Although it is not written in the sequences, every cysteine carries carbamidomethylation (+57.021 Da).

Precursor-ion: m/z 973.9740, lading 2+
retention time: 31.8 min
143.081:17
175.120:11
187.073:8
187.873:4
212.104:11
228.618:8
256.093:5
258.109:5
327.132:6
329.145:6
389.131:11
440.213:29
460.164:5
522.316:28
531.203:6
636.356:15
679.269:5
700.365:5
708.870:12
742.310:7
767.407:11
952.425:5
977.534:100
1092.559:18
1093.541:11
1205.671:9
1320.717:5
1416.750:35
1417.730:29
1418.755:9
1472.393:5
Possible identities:
1. AAADSDPNLDPLMNPHIR (very strong)
Mods: none; Molecular formula: C82H131N25O28S; Precursor mass error: +0.9 ppm; Bond coverage: 10 of 17
Interpreted peaks:
977.534 → y8
1416.750 → y12
440.213 → internal DPNL
522.316 → y4
1092.559 → y9
143.081 → b2
636.356 → y5
708.870 → y12 2+
212.104 → internal PN
389.131 → internal ADSD
175.120 → y1
767.407 → y6
187.073 → internal AD
742.310 → b8
531.203 → b6
327.132 → internal DPN
329.145 → b4
700.365 → y12-NH3 2+
258.109 → internal AAD

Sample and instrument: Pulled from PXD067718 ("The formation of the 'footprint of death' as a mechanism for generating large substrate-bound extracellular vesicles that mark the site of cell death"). Taxonomy: Homo sapiens. Experimental condition: strain: A431; treatment: BH3-mimetic cocktail (ABT-737 plus S63845); dose: 2.5 µM ABT-737, 0.5 µM S63845. Digest: trypsin. Acquisition details: instrument Orbitrap Eclipse, fragmentation HCD.